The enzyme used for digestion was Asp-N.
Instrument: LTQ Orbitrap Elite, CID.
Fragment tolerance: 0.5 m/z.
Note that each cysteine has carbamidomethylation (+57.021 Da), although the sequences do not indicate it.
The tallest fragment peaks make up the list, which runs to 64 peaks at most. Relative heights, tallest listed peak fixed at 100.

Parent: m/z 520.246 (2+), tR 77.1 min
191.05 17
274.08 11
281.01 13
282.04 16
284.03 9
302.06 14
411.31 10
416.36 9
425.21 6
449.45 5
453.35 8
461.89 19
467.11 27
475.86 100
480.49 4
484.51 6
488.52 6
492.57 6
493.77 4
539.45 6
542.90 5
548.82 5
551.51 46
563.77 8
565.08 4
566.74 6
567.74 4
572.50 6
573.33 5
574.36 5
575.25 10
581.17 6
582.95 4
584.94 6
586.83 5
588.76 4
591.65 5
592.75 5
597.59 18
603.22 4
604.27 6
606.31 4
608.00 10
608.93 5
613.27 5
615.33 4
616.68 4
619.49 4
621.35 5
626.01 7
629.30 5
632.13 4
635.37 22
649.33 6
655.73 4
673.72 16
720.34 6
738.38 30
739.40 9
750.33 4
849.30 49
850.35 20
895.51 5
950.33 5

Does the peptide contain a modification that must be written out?
No, there is none to report.

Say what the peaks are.
191.05 is y2, 575.25 is y5, 738.38 is y6, 302.06 is b2, 621.35 is b4, 750.33 is b5, 849.30 is b6, 950.33 is b7, 475.86 is b7++, 720.34 is y6-H2O, 284.03 is b2-H2O, 603.22 is b4-H2O, 604.27 is b4-NH3, 274.08 is a2, 739.40 is y6 isotope, 850.35 is b6 isotope

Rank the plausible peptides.
- DWYREVTA: 99%

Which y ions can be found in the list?
y2, y5 and y6.